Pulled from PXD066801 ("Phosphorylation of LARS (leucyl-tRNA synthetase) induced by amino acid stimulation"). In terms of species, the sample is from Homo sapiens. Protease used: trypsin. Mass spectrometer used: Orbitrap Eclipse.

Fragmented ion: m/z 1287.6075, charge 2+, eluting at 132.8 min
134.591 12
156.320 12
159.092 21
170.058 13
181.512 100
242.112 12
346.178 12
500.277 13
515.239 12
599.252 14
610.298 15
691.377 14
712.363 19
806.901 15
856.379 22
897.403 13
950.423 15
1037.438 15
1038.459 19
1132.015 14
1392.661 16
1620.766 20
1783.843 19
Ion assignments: 950.423 -> y8, 1037.438 -> y9, 1392.661 -> y12, 1620.766 -> y14, 1783.843 -> y15, 610.298 -> b6-H2O, 1132.015 -> b20-NH3++, 242.112 -> int(PGS), 159.092 -> immonium W
Matches:
1. WPGSSLYYEVEILSHDSTSQLY (60%)
2. something unlisted (40%)